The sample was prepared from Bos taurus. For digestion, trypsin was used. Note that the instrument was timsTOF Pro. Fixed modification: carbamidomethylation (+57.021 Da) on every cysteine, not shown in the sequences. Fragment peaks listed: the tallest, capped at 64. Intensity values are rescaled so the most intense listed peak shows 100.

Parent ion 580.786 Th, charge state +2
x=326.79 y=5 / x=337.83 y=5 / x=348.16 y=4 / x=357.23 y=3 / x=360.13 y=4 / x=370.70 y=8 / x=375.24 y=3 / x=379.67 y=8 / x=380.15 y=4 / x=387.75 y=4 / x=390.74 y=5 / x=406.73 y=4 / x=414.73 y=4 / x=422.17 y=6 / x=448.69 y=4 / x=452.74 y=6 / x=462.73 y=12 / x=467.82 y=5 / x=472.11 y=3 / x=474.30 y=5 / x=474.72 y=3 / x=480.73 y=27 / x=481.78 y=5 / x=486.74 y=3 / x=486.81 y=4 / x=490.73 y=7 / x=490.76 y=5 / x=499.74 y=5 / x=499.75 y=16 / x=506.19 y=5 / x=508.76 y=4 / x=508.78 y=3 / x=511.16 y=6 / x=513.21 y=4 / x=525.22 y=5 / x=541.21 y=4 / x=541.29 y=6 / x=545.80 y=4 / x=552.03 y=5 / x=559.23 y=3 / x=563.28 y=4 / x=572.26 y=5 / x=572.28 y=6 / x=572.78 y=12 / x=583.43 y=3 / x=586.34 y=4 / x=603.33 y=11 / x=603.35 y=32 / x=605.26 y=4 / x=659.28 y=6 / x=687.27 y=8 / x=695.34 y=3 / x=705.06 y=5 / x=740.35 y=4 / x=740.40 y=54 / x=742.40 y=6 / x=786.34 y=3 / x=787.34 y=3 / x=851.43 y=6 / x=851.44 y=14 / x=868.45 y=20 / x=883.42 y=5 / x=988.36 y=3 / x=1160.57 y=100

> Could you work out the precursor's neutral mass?
1159.557 Da, which is the difference m/z − 1.00728 multiplied by 2.

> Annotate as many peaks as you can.
375.24 (y3), 474.30 (y4), 603.35 (y5), 740.40 (y6), 370.70 (y6^2+), 868.45 (y7), 687.27 (b5), 786.34 (b6), 357.23 (y3-H2O), 851.44 (y7-NH3), 490.73 (y8-NH3^2+), 541.21 (b4-NH3), 659.28 (a5), 572.26 (precursor-NH3^2+), 1160.57 (precursor)

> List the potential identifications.
- YEQHEVLSR, probability 99%